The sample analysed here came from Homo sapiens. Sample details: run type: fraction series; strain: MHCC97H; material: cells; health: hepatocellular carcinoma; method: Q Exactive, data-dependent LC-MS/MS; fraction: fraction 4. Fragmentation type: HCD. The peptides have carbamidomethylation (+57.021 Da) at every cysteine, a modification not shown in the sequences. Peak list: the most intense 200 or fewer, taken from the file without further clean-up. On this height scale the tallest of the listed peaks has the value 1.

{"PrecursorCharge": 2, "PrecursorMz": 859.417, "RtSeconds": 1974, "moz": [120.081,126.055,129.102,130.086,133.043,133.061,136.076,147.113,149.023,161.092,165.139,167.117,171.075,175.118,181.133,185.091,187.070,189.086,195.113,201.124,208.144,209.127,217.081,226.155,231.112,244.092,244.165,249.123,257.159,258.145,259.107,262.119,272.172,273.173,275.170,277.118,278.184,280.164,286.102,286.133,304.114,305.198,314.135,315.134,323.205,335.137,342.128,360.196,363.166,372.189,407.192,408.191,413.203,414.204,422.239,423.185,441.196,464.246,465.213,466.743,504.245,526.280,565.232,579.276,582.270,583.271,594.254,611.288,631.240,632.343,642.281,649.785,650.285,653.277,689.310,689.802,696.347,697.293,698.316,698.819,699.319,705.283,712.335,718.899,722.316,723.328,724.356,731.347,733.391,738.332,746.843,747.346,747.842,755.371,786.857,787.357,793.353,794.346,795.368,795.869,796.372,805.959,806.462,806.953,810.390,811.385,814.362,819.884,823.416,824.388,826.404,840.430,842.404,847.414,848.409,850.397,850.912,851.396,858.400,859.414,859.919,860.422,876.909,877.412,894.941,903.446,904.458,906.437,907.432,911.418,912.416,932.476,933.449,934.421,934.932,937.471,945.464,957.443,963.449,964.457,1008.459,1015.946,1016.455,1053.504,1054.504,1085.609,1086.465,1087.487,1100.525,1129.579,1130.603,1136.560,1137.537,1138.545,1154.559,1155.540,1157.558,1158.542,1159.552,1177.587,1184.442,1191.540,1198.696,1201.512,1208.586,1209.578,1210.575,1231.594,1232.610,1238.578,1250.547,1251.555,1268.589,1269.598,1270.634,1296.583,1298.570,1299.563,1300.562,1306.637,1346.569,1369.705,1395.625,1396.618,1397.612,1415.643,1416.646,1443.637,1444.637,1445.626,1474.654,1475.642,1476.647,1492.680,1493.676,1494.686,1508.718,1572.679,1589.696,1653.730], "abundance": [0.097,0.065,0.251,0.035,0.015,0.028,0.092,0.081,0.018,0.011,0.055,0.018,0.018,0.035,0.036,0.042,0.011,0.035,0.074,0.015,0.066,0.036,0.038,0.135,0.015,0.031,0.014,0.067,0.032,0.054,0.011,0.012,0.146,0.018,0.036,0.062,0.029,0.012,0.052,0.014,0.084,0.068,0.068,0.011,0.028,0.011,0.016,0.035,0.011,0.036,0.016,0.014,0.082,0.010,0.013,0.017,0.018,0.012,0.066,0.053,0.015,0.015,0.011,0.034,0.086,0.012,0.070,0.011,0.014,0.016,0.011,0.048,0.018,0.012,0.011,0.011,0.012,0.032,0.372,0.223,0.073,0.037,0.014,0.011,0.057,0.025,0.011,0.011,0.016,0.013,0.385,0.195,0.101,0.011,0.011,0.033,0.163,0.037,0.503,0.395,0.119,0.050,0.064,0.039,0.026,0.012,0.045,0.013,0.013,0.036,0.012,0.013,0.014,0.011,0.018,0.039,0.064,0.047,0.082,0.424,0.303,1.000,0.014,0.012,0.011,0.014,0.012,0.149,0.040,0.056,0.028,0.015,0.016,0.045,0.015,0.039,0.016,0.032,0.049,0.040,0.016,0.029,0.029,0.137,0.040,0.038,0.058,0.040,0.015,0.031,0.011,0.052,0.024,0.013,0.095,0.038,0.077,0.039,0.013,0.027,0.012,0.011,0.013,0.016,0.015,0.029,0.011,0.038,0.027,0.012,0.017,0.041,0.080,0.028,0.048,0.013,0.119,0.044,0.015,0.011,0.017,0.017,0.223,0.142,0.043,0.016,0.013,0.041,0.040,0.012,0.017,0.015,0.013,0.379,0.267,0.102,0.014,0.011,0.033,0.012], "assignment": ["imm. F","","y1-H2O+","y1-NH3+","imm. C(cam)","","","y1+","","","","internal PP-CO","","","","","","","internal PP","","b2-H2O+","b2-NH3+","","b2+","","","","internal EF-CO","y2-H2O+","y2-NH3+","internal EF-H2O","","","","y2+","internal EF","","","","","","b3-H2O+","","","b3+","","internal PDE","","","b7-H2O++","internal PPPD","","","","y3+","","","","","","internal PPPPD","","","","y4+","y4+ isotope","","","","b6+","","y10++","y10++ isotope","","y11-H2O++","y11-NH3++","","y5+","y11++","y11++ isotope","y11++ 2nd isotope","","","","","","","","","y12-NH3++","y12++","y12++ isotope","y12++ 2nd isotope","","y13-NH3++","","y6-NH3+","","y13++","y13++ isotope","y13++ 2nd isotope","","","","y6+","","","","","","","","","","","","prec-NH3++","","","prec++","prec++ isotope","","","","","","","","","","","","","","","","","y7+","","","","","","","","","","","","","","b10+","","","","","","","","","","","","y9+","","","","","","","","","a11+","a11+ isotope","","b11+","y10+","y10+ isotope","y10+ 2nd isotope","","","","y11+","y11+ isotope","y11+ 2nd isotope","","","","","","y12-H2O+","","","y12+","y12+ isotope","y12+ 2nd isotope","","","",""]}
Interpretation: KPPPPDEFLDCFQK - 0.99
Share of listed intensity explained: 55%
Bonds covered: 13 of 13
Species: Homo sapiens
Neutral mass: 1716.819 Da
Order taken from the database: none